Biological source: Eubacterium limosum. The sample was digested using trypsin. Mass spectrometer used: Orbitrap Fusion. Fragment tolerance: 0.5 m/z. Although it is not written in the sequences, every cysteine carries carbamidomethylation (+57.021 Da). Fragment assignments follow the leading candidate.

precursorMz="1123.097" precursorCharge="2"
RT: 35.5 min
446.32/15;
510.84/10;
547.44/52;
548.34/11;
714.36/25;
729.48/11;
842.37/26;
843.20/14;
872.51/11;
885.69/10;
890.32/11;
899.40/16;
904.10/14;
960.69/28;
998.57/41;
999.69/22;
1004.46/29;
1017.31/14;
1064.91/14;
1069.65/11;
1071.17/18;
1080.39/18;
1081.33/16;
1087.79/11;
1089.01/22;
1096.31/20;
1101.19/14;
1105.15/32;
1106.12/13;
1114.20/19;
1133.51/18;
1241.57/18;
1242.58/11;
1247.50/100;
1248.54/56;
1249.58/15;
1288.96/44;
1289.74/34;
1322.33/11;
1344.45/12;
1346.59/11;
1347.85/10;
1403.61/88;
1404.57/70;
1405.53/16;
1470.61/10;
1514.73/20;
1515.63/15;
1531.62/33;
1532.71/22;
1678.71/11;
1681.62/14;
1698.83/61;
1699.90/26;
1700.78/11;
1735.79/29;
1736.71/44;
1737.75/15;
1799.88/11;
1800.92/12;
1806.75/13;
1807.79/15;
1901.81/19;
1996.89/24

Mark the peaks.
y4: 446.32
y5 +T: 547.44
y8 +DDI: 890.32
y9 +N: 1004.46
y10 +E: 1133.51
y11 +N: 1247.50
y12 +V: 1346.59
y13 +G: 1403.61
y14 +Q: 1531.62
y15 +F: 1678.71
y16 +G: 1735.79
y17 +A: 1806.75
y17++: 904.10
y18++ +I: 960.69
b7: 714.36
b8 +Q: 842.37
b9 +G: 899.40
b10 +V: 998.57
b12 +NE: 1241.57
b14 +ND: 1470.61
b16 +DI: 1698.83
b17 +T: 1799.88
y14-NH3: 1514.73
b19-NH3: 1996.89
prec-H2O++: 1114.20
y5 isotope: 548.34
b8 isotope: 843.20
b10 isotope: 999.69
b12 isotope: 1242.58
y11 isotope: 1248.54
y13 isotope: 1404.57
y14-NH3 isotope: 1515.63
y14 isotope: 1532.71
b16 isotope: 1699.90
b17 isotope: 1800.92
y17 isotope: 1807.79

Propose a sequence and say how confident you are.
IVIIAGFQGVNENDDITTLGR
Reliability: 99%

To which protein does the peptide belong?
Aspartokinase (PTZ04_06140, A0ABT5ULP5), residues 130 to 150; it is shared, with other genes numbering 2.

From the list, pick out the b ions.
b7, b8, b9, b10, b12, b14, b16 and b17.

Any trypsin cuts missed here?
Count: 0.